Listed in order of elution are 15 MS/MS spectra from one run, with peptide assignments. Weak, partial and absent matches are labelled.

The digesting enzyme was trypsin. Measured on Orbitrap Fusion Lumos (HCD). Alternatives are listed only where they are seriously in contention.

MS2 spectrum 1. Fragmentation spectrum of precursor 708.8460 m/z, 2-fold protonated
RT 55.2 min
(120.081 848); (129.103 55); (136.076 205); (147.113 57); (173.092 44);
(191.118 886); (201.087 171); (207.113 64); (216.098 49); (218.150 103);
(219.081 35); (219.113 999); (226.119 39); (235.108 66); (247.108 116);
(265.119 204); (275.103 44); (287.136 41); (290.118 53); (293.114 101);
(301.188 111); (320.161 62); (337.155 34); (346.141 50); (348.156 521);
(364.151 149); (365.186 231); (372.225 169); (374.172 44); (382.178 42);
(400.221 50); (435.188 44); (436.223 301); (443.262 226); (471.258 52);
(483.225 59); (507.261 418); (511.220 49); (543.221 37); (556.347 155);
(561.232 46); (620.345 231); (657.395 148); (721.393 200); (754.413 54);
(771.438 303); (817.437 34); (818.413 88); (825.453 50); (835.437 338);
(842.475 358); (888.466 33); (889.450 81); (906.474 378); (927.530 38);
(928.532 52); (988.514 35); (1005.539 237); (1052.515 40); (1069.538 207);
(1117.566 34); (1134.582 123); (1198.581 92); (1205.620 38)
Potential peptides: {"FAEYANTLAAM[Oxidation]AK": 0.99}
Mods: oxidation on M11
Precursor error: +1.4 ppm
Intensity explained: 93%
Neutral mass: 1415.677 Da
Residues whose order the peaks leave open: F1-A2
Interpreted peaks:
147.113: y1
218.150: y2
365.186: y3
436.223: y4
507.261: y5
620.345: y6
721.393: y7
835.437: y8
906.474: y9
1069.538: y10
1198.581: y11
219.113: b2
348.156: b3
511.220: b4
1052.515: b10
129.103: y1-H2O
301.188: y3-CH4SO
372.225: y4-CH4SO
443.262: y5-CH4SO
556.347: y6-CH4SO
657.395: y7-CH4SO
771.438: y8-CH4SO
818.413: y8-NH3
842.475: y9-CH4SO
888.466: y9-H2O
889.450: y9-NH3
1005.539: y10-CH4SO
1134.582: y11-CH4SO
1205.620: y12-CH4SO
191.118: a2
320.161: a3
483.225: a4
173.092: internal AE-CO
201.087: internal AE
207.113: internal YA-CO
216.098: internal NT
219.081: internal AM[Oxidation]
235.108: internal YA
265.119: internal EY-CO
275.103: internal EY-H2O
287.136: internal ANT
290.118: internal AAM[Oxidation]
293.114: internal EY
346.141: internal AEY-H2O
364.151: internal AEY
400.221: internal ANTL
435.188: internal AEYA
120.081: imm. F
136.076: imm. Y

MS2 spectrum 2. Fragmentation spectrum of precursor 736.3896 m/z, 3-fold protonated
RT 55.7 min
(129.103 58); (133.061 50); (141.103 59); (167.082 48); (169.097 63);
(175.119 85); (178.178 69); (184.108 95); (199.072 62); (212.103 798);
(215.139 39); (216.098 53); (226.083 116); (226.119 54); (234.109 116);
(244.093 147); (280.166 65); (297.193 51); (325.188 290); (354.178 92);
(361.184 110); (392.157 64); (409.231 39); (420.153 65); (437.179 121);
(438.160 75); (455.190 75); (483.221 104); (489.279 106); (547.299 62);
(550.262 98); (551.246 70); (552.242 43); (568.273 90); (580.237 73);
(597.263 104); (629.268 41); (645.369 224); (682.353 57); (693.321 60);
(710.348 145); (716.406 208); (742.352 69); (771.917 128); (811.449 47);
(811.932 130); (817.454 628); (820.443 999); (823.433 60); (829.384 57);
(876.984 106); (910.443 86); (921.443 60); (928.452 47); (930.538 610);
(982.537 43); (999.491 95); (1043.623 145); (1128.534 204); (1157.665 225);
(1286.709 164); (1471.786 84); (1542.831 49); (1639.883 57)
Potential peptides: {"ENPNLPAGQENIITAGVKGER": 0.99}
Mods: none
Precursor error: +5.8 ppm
Intensity explained: 79%
Neutral mass: 2206.147 Da
Residues whose order the peaks leave open: E1-N2, P3-N4, G8-Q9, G16-V17, G19-E20
Interpreted peaks:
175.119: y1
361.184: y3
489.279: y4
645.369: y6
716.406: y7
817.454: y8
409.231: y8 2+
930.538: y9
1043.623: y10
1157.665: y11
1286.709: y12
1471.786: y14
1542.831: y15
771.917: y15 2+
1639.883: y16
820.443: y16 2+
876.984: y17 2+
982.537: y19 2+
244.093: b2
455.190: b4
568.273: b5
921.443: b9
811.932: y16-NH3 2+
226.083: b2-H2O
437.179: b4-H2O
438.160: b4-NH3
550.262: b5-H2O
551.246: b5-NH3
216.098: a2
141.103: internal PA-CO
169.097: internal PA
184.108: internal NP-CO
212.103: internal NP
215.139: internal IT
226.119: internal PAG
325.188: internal PNL
354.178: internal PAGQ
483.221: internal PAGQE
597.263: internal PAGQEN

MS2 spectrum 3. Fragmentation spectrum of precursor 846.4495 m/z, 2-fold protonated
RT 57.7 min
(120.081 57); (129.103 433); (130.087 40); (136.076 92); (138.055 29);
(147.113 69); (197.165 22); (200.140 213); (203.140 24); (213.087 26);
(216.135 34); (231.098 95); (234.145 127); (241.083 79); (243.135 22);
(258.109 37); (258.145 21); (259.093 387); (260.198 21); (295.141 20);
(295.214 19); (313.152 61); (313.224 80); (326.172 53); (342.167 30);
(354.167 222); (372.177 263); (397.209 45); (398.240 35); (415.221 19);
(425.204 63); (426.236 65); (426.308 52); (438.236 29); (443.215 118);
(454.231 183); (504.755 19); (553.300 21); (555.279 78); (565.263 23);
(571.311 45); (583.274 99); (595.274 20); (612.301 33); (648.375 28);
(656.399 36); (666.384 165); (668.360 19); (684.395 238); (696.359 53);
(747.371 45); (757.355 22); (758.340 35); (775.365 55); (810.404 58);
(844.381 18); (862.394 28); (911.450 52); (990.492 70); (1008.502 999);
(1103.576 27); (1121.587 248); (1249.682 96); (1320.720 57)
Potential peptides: {"EELAKIPTNLEGYSK": 0.99}
Mods: none
Precursor error: +3.9 ppm
Intensity explained: 89%
Neutral mass: 1690.884 Da
Residues whose order the peaks leave open: none
Interpreted peaks:
147.113: y1
234.145: y2
397.209: y3
454.231: y4
583.274: y5
696.359: y6
810.404: y7
911.450: y8
1008.502: y9
504.755: y9 2+
1121.587: y10
1249.682: y11
1320.720: y12
259.093: b2
372.177: b3
443.215: b4
571.311: b5
684.395: b6
129.103: y1-H2O
130.087: y1-NH3
216.135: y2-H2O
565.263: y5-H2O
990.492: y9-H2O
1103.576: y10-H2O
241.083: b2-H2O
354.167: b3-H2O
425.204: b4-H2O
553.300: b5-H2O
666.384: b6-H2O
231.098: a2
415.221: a4
656.399: a6
200.140: internal AK
243.135: internal EL
295.141: internal PTN-H2O
313.152: internal PTN
313.224: internal LAK
426.236: internal IPTN
426.308: internal LAKI
555.279: internal PTNLE
612.301: internal PTNLEG
136.076: imm. Y

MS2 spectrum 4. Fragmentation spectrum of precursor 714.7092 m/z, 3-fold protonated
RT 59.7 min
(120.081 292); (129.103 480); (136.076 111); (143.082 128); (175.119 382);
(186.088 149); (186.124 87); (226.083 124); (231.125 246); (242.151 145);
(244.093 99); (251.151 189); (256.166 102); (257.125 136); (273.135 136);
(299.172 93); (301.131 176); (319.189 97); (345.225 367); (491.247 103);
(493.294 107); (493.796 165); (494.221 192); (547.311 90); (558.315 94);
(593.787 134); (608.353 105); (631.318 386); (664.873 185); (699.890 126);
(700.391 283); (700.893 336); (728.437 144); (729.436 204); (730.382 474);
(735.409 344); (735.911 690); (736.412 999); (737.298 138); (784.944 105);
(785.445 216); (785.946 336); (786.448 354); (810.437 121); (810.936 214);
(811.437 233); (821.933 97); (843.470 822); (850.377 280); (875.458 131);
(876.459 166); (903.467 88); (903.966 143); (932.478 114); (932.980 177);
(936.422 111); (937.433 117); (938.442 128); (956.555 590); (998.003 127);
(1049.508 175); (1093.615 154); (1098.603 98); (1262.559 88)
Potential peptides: {"AKHYGYTDLHLLVGNDGLR": 0.99}
Mods: none
Precursor error: +1.9 ppm
Intensity explained: 32%
Neutral mass: 2141.106 Da
Residues whose order the peaks leave open: A1-H3, G5-D8, G14-D16, G17-L18
Interpreted peaks:
175.119: y1
345.225: y3
631.318: y6
730.382: y7
843.470: y8
956.555: y9
1093.615: y10
547.311: y10 2+
821.933: y15 2+
903.467: y16 2+
936.422: b8
1049.508: b9
593.787: b10 2+
319.189: b3-H2O
136.076: imm. Y
903.966: y16 2+ M+1
937.433: b8 M+1
938.442: b8 M+2

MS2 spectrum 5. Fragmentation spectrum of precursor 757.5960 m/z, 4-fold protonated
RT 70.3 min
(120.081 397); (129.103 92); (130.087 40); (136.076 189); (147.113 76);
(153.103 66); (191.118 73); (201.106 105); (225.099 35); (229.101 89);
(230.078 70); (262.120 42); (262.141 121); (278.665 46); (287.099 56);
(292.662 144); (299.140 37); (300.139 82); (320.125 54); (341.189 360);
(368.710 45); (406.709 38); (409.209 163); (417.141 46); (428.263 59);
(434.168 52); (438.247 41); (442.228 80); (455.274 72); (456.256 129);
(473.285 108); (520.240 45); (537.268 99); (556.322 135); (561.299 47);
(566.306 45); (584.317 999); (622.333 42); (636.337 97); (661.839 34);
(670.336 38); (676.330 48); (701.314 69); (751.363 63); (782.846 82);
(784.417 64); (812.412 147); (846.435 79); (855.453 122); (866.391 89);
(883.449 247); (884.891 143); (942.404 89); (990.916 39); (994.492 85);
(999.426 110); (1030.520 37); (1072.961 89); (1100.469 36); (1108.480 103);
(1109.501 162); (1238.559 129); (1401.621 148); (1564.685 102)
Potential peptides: {"ERGLQPMAFNDGFYYEDKDDVQFDK": 0.99}
Mods: none
Precursor error: +5.2 ppm
Intensity explained: 86%
Neutral mass: 3026.355 Da
Residues whose order the peaks leave open: E1-L4, G12-F13, E16-D17
Interpreted peaks:
147.113: y1
262.141: y2
409.209: y3
537.268: y4
636.337: y5
751.363: y6
866.391: y7
994.492: y8
1238.559: y10
1401.621: y11
701.314: y11 2+
1564.685: y12
782.846: y12 2+
884.891: y14 2+
942.404: y15 2+
999.426: y16 2+
1072.961: y17 2+
1108.480: y18 2+
456.256: b4
584.317: b5
292.662: b5 2+
341.189: b6 2+
812.412: b7
406.709: b7 2+
883.449: b8
442.228: b8 2+
1030.520: b9
129.103: y1-H2O
130.087: y1-NH3
520.240: y4-NH3
990.916: y16-NH3 2+
438.247: b4-H2O
566.306: b5-H2O
428.263: a4
556.322: a5
784.417: a7
855.453: a8
201.106: internal PM-CO
229.101: internal PM
230.078: internal ND
262.120: internal FN
287.099: internal NDG
300.139: internal PMA
320.125: internal DGF
434.168: internal FNDG
455.274: internal RGLQ
120.081: imm. F
136.076: imm. Y

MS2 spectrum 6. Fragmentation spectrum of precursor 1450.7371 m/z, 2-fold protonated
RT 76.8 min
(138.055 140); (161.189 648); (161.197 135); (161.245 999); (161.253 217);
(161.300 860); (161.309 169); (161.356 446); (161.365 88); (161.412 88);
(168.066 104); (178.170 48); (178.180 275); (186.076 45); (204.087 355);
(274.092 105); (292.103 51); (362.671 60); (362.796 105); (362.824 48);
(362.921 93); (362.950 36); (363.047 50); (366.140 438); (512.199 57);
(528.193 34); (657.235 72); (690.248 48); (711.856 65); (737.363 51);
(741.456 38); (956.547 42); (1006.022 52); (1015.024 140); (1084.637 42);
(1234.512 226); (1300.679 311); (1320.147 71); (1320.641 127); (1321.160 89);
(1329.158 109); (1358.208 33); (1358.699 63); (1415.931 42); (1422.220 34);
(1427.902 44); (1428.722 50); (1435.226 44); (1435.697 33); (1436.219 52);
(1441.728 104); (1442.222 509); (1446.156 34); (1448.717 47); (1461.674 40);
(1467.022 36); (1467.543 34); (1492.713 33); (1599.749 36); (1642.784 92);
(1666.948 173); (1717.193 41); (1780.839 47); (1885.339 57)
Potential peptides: {"NADGQGWYNLDQGLNGIKNTPITSVPK": 0.90}
Mods: none
Precursor error: +4.6 ppm
Intensity explained: 21%
Neutral mass: 2899.460 Da
Residues whose order the peaks leave open: N1-A2, G4-D11, Q12-I17, N19-T20, P21-V25, P26-K27
Interpreted peaks:
741.456: y7
956.547: y9
1084.637: y10
1666.948: y16
1300.679: y24 2+
1358.208: y25 2+
1234.512: b11
1329.158: b25 2+
1320.147: b25-H2O 2+
1320.641: b25-NH3 2+
1441.728: precursor-H2O 2+
1442.222: precursor-NH3 2+
1358.699: y25 2+ M+1

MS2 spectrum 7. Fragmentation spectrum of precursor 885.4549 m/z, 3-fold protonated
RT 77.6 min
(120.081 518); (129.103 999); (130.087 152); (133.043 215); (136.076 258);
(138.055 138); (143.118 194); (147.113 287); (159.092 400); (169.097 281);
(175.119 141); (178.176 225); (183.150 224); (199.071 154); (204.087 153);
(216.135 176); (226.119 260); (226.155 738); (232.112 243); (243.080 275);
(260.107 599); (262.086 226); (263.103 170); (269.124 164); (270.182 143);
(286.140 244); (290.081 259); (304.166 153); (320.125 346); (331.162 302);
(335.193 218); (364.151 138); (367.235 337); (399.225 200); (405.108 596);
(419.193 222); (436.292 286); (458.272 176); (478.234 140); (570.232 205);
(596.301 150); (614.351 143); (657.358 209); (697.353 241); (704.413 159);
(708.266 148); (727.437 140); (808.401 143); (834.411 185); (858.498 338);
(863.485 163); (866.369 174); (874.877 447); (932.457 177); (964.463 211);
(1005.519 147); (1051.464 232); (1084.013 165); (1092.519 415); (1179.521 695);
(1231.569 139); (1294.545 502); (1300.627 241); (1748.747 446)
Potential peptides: {"SKDIGLIPAINSPGHMDAM[Oxidation]LVAMEK": 0.45, "SKDIGLIPAINSPGHM[Oxidation]DAMLVAMEK": 0.45}
Neutral mass: 2653.343 Da
Interpreted peaks (top candidate):
147.113: y1
478.234: y4
964.463: y18 2+
216.135: b2
331.162: b3
614.351: b6
727.437: b7
129.103: y1-H2O
130.087: y1-NH3
932.457: y18-CH4SO 2+

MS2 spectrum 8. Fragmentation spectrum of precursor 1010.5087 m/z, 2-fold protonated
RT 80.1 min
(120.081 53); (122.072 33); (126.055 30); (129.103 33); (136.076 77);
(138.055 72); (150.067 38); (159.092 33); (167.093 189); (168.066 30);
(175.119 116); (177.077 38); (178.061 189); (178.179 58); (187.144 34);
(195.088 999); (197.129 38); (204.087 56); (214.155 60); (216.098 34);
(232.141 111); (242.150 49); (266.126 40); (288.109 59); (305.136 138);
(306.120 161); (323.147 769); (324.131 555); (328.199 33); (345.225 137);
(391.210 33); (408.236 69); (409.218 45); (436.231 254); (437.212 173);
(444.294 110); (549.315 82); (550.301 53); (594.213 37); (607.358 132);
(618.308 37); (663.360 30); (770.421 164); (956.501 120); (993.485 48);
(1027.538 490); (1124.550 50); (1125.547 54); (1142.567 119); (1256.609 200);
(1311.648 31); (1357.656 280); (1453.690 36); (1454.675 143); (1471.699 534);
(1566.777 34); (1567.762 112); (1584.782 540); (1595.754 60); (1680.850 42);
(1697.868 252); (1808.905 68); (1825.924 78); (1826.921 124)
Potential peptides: {"GHQILNTNDAWYYVLGR": 0.99}
Mods: none
Precursor error: +3.3 ppm
Intensity explained: 80%
Neutral mass: 2019.003 Da
Residues whose order the peaks leave open: G1-H2
Interpreted peaks:
175.119: y1
232.141: y2
345.225: y3
444.294: y4
607.358: y5
770.421: y6
956.501: y7
1027.538: y8
1142.567: y9
1256.609: y10
1357.656: y11
1471.699: y12
1584.782: y13
1697.868: y14
1825.924: y15
195.088: b2
323.147: b3
436.231: b4
549.315: b5
663.360: b6
993.485: b9
328.199: y3-NH3
1124.550: y9-H2O
1125.547: y9-NH3
1453.690: y12-H2O
1454.675: y12-NH3
1566.777: y13-H2O
1567.762: y13-NH3
1680.850: y14-NH3
1808.905: y15-NH3
177.077: b2-H2O
305.136: b3-H2O
306.120: b3-NH3
167.093: a2
408.236: a4
214.155: internal QI-CO
216.098: internal NT
242.150: internal QI
266.126: internal HQ
136.076: imm. Y
159.092: imm. W
1826.921: y15 M+1

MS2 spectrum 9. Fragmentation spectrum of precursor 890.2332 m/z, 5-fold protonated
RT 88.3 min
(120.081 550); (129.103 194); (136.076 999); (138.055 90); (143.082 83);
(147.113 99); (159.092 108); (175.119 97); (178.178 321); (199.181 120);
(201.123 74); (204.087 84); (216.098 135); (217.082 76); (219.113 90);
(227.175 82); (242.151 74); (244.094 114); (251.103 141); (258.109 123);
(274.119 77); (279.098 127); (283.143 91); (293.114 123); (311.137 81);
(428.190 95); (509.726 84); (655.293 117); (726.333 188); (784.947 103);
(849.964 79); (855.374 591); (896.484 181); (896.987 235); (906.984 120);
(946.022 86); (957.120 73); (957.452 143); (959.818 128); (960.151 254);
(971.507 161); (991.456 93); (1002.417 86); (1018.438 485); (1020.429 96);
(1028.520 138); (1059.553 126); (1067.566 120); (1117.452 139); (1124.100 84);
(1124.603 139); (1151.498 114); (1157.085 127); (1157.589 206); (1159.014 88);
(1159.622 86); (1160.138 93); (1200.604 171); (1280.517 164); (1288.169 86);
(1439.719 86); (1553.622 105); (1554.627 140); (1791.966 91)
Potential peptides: {"HFANANAEYFAADYESAEQALNEVPKDLNRYTAESVTAVK": 0.90}
Mods: none
Precursor error: +5.7 ppm
Intensity explained: 59%
Neutral mass: 4446.130 Da
Residues whose order the peaks leave open: H1-N6, F10-A17, E18-Q19, N22-E23, P25-V39
Interpreted peaks:
147.113: y1
1791.966: y16
896.484: y16 2+
946.022: y17 2+
1067.566: y19 2+
1124.100: y20 2+
1159.622: y21 2+
1288.169: y23 2+
655.293: b6
726.333: b7
855.374: b8
428.190: b8 2+
1018.438: b9
509.726: b9 2+
129.103: y1-H2O
201.123: y4-NH3 2+
143.082: internal AA
216.098: internal NE-CO
217.082: internal ES
219.113: internal FA
244.094: internal NE
251.103: internal DY-CO
258.109: internal EQ
279.098: internal DY
283.143: internal YF-CO
293.114: internal EY
311.137: internal YF
120.081: imm. F
136.076: imm. Y
896.987: y16 2+ M+1
1124.603: y20 2+ M+1

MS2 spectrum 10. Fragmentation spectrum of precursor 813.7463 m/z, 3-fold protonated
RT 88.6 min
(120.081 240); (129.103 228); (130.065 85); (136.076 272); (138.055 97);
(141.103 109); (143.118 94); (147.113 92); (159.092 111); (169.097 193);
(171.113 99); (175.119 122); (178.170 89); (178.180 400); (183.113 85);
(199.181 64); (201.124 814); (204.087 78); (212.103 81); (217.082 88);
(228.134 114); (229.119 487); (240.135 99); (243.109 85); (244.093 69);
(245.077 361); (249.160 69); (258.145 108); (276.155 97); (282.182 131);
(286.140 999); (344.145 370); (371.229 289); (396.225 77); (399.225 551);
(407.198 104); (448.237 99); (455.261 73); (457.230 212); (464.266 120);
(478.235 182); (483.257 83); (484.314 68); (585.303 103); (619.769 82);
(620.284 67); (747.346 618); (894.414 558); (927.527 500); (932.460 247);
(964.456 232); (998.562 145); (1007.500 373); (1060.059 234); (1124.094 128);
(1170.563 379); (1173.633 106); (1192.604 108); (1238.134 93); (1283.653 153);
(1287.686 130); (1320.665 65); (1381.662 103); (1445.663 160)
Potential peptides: {"DIGLIPAINSPGHM[Oxidation]DAMLVAMEK": 0.80, "DIGLIPAINSPGHMDAM[Oxidation]LVAMEK": 0.05}
Neutral mass: 2438.217 Da
Interpreted peaks (top candidate):
147.113: y1
276.155: y2
407.198: y3
478.235: y4
1007.500: y9
1445.663: y13
964.456: y18 2+
229.119: b2
286.140: b3
399.225: b4
129.103: y1-H2O
1381.662: y13-CH4SO
932.460: y18-CH4SO 2+
201.124: a2
258.145: a3
371.229: a4
282.182: internal IPA
396.225: internal PAIN
483.257: internal PAINS

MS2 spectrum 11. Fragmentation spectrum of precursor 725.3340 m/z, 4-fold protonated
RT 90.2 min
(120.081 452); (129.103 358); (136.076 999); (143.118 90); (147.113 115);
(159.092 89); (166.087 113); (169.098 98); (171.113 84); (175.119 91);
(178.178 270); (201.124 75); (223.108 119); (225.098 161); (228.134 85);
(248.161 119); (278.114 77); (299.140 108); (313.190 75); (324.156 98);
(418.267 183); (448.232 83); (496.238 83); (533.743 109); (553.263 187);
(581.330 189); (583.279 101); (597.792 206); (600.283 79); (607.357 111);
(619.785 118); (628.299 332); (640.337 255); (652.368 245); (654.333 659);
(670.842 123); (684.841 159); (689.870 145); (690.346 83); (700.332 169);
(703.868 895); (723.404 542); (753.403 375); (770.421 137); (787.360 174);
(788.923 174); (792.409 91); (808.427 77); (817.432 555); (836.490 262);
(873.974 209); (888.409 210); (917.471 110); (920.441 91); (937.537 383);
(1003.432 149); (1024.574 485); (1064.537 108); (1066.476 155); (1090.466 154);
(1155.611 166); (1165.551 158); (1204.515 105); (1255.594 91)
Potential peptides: {"SHGLKPMAFNDGIYYNSDTSFGSFDK": 0.90}
Mods: none
Precursor error: +3.5 ppm
Intensity explained: 31%
Neutral mass: 2897.307 Da
Residues whose order the peaks leave open: S1-H2, G3-G12, S23-D25
Interpreted peaks:
147.113: y1
496.238: y4
553.263: y5
700.332: y6
787.360: y7
888.409: y8
1003.432: y9
1090.466: y10
1204.515: y11
225.098: b2
1255.594: b12
628.299: b12 2+
684.841: b13 2+
129.103: y1-H2O
619.785: b12-NH3 2+
120.081: imm. F
136.076: imm. Y
Likely co-fragmented peptide: KLPETGTHDSAGLVVAGLMSTLAAYGLTK, charge 4, m/z 726.14; its peaks: y2 248.161, y4 418.267, y5 581.330, y6 652.368, y7 723.404, y8 836.490, y9 937.537, y10 1024.574, y11 1155.611

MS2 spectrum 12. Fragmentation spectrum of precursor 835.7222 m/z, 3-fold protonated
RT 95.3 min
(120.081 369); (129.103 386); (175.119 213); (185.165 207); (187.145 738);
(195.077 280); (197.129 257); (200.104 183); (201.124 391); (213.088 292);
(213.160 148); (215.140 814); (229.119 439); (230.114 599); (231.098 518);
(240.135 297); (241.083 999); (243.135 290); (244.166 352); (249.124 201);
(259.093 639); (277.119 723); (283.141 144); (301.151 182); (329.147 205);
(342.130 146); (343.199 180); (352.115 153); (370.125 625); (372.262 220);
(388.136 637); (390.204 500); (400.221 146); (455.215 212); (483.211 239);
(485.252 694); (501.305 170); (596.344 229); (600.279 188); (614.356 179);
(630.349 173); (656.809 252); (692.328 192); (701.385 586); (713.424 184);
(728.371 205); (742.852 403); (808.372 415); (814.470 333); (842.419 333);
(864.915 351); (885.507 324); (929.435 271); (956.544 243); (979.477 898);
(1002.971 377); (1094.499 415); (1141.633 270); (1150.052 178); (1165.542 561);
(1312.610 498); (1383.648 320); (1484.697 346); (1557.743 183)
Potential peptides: {"EEEIFELMTAFADHNKDYFR": 0.99}
Mods: none
Precursor error: +5.2 ppm
Intensity explained: 59%
Neutral mass: 2504.145 Da
Residues whose order the peaks leave open: Y18-F19
Interpreted peaks:
175.119: y1
485.252: y3
600.279: y4
728.371: y5
842.419: y6
979.477: y7
1094.499: y8
1165.542: y9
1312.610: y10
656.809: y10 2+
1383.648: y11
692.328: y11 2+
1484.697: y12
742.852: y12 2+
808.372: y13 2+
864.915: y14 2+
929.435: y15 2+
1002.971: y16 2+
259.093: b2
388.136: b3
241.083: b2-H2O
370.125: b3-H2O
483.211: b4-H2O
231.098: a2
215.140: internal EI-CO
243.135: internal EI
249.124: internal FE-CO
277.119: internal FE
390.204: internal EIF
120.081: imm. F

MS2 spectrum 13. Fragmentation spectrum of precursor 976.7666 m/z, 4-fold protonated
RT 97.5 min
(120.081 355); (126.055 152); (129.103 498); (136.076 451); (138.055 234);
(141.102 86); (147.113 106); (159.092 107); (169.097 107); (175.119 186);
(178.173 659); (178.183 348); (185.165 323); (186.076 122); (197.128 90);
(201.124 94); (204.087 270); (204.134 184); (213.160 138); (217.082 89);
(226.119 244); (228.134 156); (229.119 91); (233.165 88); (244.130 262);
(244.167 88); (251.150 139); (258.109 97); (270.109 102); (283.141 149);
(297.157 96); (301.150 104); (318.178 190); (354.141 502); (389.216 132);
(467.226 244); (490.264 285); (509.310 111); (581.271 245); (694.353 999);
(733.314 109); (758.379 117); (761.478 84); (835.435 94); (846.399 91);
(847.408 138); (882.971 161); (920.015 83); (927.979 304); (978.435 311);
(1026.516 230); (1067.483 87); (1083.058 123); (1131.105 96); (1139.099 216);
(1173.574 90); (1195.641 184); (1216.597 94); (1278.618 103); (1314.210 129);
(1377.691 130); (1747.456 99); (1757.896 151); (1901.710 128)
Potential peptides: {"IVDKASELGYSDVHLLLGNDGLRFLLDDMTITANGK": 0.90}
Mods: none
Precursor error: +7.3 ppm
Intensity explained: 35%
Neutral mass: 3903.037 Da
Residues whose order the peaks leave open: I1-V2, D3-D12, L16-D20, G21-D28, M29-I31
Interpreted peaks:
147.113: y1
204.134: y2
318.178: y3
389.216: y4
490.264: y5
835.435: y8
882.971: y16 2+
1139.099: y21 2+
1195.641: y22 2+
213.160: b2
1278.618: b12
1377.691: b13
129.103: y1-H2O
301.150: y3-NH3
467.226: y9-NH3 2+
581.271: y11-NH3 2+
509.310: b5-H2O
185.165: a2
120.081: imm. F
136.076: imm. Y

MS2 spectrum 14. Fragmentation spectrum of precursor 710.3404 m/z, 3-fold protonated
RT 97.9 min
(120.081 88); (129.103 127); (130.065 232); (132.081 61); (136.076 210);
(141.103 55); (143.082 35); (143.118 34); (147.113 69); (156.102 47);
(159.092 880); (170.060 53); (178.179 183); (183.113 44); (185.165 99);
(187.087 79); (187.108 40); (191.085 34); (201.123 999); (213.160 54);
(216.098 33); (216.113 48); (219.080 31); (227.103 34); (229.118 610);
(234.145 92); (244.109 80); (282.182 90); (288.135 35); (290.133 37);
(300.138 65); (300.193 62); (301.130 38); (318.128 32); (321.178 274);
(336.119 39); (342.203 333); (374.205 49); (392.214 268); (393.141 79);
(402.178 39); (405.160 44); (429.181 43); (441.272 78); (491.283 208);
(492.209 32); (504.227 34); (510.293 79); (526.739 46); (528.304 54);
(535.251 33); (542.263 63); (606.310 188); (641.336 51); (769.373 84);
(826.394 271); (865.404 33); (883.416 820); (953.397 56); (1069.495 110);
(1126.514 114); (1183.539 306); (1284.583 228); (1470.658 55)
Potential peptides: {"DIIVSMWTGGWGGYDVASSK": 0.99}
Mods: none
Precursor error: +2.7 ppm
Intensity explained: 86%
Neutral mass: 2127.999 Da
Residues whose order the peaks leave open: D1-I2
Interpreted peaks:
147.113: y1
234.145: y2
321.178: y3
392.214: y4
491.283: y5
606.310: y6
769.373: y7
826.394: y8
883.416: y9
1069.495: y10
535.251: y10 2+
1126.514: y11
1183.539: y12
1284.583: y13
1470.658: y14
229.118: b2
342.203: b3
441.272: b4
528.304: b5
129.103: y1-H2O
374.205: y4-H2O
865.404: y9-H2O
526.739: y10-NH3 2+
510.293: b5-H2O
641.336: b6-H2O
201.123: a2
185.165: internal IV-CO
187.108: internal VS
191.085: internal SM-CO
213.160: internal IV
216.098: internal TGG
216.113: internal GW-CO
219.080: internal SM
244.109: internal GW
282.182: internal IVS-H2O
288.135: internal WT
290.133: internal MW-CO
300.193: internal IVS
301.130: internal GGW
318.128: internal MW
336.119: internal GYD
393.141: internal GGYD
402.178: internal WTGG
405.160: internal SMW
504.227: internal VSMW
136.076: imm. Y
159.092: imm. W

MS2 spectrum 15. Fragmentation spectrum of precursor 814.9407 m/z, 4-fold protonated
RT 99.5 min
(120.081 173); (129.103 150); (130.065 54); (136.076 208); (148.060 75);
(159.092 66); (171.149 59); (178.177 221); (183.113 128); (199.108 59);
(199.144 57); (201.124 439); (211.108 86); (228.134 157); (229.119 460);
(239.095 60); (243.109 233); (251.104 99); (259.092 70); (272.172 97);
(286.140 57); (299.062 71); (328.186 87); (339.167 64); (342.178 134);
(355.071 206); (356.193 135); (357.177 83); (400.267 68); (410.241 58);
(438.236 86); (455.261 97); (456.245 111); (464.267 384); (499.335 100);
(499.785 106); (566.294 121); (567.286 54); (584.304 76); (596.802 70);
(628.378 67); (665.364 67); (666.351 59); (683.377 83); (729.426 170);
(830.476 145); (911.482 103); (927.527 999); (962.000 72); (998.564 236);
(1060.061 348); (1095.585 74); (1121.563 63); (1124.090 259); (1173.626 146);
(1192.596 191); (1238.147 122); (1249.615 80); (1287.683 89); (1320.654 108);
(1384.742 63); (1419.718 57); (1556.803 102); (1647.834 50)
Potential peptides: {"EVINQVVEVGAPVTHKGDESGLAPTTEVKPR": 0.99}
Mods: none
Precursor error: +7.3 ppm
Intensity explained: 73%
Neutral mass: 3255.734 Da
Residues whose order the peaks leave open: E1-V2, I3-N4, P12-V13, T14-K16, G17-D18, E19-L22, P30-R31
Interpreted peaks:
272.172: y2
400.267: y3
499.335: y4
628.378: y5
729.426: y6
830.476: y7
927.527: y8
464.267: y8 2+
998.564: y9
499.785: y9 2+
1384.742: y13
1556.803: y15
962.000: y18 2+
1060.061: y20 2+
1095.585: y21 2+
1124.090: y22 2+
1173.626: y23 2+
1238.147: y24 2+
1287.683: y25 2+
229.119: b2
456.245: b4
584.304: b5
683.377: b6
911.482: b8
455.261: y8-H2O 2+
211.108: b2-H2O
438.236: b4-H2O
566.294: b5-H2O
665.364: b6-H2O
666.351: b6-NH3
201.124: a2
171.149: internal VV-CO
199.108: internal PT
199.144: internal VV
228.134: internal IN
243.109: internal NQ
286.140: internal EVG
328.186: internal VVE
342.178: internal NQV
356.193: internal INQ
357.177: internal EVGA